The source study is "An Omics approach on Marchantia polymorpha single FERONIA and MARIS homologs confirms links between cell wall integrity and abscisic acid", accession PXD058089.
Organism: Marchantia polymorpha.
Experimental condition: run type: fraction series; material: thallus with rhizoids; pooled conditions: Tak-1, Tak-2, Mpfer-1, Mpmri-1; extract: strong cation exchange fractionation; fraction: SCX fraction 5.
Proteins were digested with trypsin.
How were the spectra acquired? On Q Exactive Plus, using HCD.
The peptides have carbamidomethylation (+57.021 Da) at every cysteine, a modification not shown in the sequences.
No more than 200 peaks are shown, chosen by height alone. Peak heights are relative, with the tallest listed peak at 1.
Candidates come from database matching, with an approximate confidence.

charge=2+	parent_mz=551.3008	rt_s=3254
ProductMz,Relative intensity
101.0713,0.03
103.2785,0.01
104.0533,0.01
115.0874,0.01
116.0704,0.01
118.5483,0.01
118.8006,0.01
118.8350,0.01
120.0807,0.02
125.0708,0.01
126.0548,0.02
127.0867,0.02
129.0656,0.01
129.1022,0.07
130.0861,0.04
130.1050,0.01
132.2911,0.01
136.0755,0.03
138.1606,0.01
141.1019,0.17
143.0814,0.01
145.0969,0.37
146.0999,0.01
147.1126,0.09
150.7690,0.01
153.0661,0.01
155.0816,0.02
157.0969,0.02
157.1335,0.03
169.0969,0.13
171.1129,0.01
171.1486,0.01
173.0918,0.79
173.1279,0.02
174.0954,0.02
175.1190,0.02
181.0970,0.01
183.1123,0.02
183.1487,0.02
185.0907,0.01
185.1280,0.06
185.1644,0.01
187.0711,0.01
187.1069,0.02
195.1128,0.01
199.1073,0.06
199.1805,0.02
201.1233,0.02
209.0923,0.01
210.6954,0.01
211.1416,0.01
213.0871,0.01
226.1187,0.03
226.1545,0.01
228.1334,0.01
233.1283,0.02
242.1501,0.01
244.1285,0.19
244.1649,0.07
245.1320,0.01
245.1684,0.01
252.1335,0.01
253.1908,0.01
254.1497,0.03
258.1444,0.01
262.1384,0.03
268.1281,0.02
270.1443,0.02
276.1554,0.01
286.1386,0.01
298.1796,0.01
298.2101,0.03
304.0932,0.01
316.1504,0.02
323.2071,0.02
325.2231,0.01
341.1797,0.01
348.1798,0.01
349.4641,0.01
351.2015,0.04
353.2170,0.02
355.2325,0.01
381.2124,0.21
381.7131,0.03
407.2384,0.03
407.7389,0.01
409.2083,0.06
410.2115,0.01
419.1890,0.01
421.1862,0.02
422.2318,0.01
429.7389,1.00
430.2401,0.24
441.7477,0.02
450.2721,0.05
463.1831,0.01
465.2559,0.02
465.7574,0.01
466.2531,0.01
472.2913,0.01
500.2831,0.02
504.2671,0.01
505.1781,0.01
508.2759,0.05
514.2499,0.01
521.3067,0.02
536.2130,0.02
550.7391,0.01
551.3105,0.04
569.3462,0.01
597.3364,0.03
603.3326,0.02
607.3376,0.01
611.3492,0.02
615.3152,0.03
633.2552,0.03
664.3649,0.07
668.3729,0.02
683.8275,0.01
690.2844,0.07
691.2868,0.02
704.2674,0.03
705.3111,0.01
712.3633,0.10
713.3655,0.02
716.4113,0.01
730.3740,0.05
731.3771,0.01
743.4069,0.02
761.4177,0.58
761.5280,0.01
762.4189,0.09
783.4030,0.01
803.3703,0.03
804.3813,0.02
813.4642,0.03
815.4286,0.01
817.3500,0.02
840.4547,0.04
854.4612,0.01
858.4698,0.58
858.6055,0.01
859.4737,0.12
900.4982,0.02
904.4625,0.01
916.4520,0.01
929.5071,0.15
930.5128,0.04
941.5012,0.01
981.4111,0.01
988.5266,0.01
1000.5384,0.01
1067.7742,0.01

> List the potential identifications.
1. TAAPPGVVFDK	confident

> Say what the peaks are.
115.0874: internal-AA-CO | 120.0807: F immonium | 129.1022: y1-H2O | 130.0861: y1-NH3 | 130.1050: y1-H2O isotope | 141.1019: internal-AP-CO | 143.0814: internal-AA | 145.0969: a2 | 146.0999: a2 isotope | 147.1126: y1 | 155.0816: b2-H2O | 157.0969: internal-GV | 169.0969: internal-AP | 173.0918: b2 | 174.0954: b2 isotope | 195.1128: internal-PP | 226.1187: b3-H2O | 244.1285: b3 | 245.1320: b3 isotope | 252.1335: internal-PPG | 254.1497: internal-PGV | 262.1384: y2 | 341.1797: b4 | 351.2015: internal-PPGV | 353.2170: internal-PGVV | 381.2124: y7²⁺ | 381.7131: y7²⁺ isotope | 409.2083: y3 | 410.2115: y3 isotope | 429.7389: y8²⁺ | 430.2401: y8²⁺ isotope | 450.2721: internal-PPGVV | 465.2559: y9²⁺ | 465.7574: y9²⁺ isotope | 500.2831: internal-PGVVF | 508.2759: y4 | 597.3364: internal-PPGVVF | 607.3376: y5 | 615.3152: internal-PGVVFD | 664.3649: y6 | 743.4069: y7-H2O | 761.4177: y7 | 762.4189: y7 isotope | 840.4547: b9 | 858.4698: y8 | 859.4737: y8 isotope | 929.5071: y9 | 930.5128: y9 isotope | 1000.5384: y10

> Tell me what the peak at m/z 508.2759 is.
The ion at m/z 508.2759 is y4, corresponding to the last 4 residues (VFDK), charge 1+.